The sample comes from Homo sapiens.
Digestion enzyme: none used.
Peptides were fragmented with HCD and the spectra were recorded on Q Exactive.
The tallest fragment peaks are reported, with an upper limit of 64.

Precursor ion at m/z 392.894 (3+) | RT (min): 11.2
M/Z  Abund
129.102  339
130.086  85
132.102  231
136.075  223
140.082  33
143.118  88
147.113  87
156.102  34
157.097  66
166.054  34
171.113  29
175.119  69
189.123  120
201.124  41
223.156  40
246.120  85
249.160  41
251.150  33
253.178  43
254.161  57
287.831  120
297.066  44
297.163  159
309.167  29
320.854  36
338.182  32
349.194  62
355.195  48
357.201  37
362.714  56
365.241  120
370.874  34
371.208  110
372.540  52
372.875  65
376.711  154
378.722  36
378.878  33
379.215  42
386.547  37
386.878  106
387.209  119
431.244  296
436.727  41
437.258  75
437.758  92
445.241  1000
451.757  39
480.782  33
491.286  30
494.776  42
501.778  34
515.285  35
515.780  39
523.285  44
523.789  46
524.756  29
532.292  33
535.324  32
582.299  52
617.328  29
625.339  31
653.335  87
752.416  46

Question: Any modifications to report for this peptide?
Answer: None to report.

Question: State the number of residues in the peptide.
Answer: It contains 11 residues.

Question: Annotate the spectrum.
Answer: y1 132.102, y2-H2O 171.113, y2 189.123, b2 254.161, b7²⁺ 376.711, b8-NH3²⁺ 436.727, b8²⁺ 445.241, b9²⁺ 494.776, y10-H2O²⁺ 501.778, b10²⁺ 523.285, b10²⁺ 13C 523.789, b7 752.416

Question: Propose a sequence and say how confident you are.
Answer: RPRPSSAHVGL
Assignment confidence: strong, 90%

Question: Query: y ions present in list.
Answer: y1 and y2.

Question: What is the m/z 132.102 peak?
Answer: The annotation at m/z 132.102 is y1, which stands for the last residue (L), charge 1+.